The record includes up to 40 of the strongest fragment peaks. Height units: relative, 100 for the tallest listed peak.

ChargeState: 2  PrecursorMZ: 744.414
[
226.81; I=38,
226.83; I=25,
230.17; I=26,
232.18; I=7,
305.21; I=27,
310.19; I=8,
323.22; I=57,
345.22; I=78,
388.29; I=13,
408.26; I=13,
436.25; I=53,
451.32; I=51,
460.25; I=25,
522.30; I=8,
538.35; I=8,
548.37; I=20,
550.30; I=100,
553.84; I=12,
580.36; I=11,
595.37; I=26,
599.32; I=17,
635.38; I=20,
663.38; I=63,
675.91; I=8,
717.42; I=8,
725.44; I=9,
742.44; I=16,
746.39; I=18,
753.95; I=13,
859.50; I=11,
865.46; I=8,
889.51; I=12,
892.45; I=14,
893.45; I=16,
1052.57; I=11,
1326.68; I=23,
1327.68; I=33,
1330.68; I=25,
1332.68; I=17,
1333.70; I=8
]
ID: [+304.2071]-MYFFGSK[+304.2071] (0.99)
Modified residues: a TMTpro tag on the N-terminus and a TMTpro tag on K7
Chemical formula: C59[13C]14H108N10[15N]4O16S
Theoretical neutral mass: 1486.8140 Da
Explained intensity: 29%
Protein: Putative methyltransferase (Bd1701, Q6MMD4)
Residues: 1-7
Observed mass: 1486.813 Da
Order taken from the database: none
Peak labels: b1 at 436.25, y1 at 451.32, cleaved tag at 305.21, y3 at 595.37, b3 at 746.39, b2 at 599.32, b4 at 893.45, y4 at 742.44, a1 at 408.26, y5 at 889.51, y6 at 1052.57, a4 at 865.46, y2 at 538.35

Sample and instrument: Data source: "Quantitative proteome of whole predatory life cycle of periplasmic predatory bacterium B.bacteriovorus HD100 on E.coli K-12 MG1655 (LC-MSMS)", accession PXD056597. Species sampled: Bdellovibrio bacteriovorus HD100. Protease used: trypsin. The spectra were recorded on Orbitrap Fusion Lumos.